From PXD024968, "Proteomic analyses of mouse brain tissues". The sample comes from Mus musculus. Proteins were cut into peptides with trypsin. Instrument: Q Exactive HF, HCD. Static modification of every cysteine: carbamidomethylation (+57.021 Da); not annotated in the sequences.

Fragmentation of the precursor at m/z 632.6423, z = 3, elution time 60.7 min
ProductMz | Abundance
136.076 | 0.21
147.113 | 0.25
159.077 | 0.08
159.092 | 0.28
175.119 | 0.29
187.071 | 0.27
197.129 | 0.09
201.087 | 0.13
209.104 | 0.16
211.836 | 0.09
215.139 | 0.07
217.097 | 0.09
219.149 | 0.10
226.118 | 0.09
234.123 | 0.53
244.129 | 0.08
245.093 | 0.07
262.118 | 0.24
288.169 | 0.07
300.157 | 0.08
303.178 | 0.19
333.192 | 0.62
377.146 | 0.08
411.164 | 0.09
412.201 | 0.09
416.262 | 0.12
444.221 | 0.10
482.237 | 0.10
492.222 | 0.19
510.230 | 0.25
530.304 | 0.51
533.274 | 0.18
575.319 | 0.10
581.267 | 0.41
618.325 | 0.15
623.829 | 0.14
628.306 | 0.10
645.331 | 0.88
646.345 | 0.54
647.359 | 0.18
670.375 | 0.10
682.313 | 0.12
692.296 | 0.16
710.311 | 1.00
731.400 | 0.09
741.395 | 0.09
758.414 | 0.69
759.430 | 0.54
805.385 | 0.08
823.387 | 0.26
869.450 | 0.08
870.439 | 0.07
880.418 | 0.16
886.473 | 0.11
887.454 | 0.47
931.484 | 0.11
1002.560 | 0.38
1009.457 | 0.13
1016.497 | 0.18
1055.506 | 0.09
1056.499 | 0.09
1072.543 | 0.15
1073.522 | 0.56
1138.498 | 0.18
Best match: HADSVAELGEQ[+0.9840]IDNLQR
ID confidence: 0.99
Elemental formula: C78H126N24O31; Intensity explained: 59%; Backbone bonds with an ion: 14 of 16; Stretches of unproven order: H1-A2, D3-S4
Fragment assignments: 159.08 is AD-CO internal, 175.12 is y(1), 187.07 is AD internal, 201.09 is AE internal, 209.10 is b(2), 300.16 is VAE internal, 303.18 is y(2), 411.16 is b(4), 412.20 is b(8)²⁺, 416.26 is y(3), 482.24 is a(5), 492.22 is b(5)-H2O, 510.23 is b(5), 530.30 is y(4), 581.27 is b(6), 628.31 is y(5)-NH3, 645.33 is y(5), 682.31 is a(7), 692.30 is b(7)-H2O, 710.31 is b(7), 741.40 is y(6)-NH3, 758.41 is y(6), 805.39 is b(8)-H2O, 823.39 is b(8), 869.45 is y(7)-H2O, 870.44 is y(7)-NH3, 880.42 is b(9), 887.45 is y(7), 1009.46 is b(10), 1016.50 is y(8), 1055.51 is y(9)-H2O, 1056.50 is y(9)-NH3, 1073.52 is y(9), 1138.50 is b(11)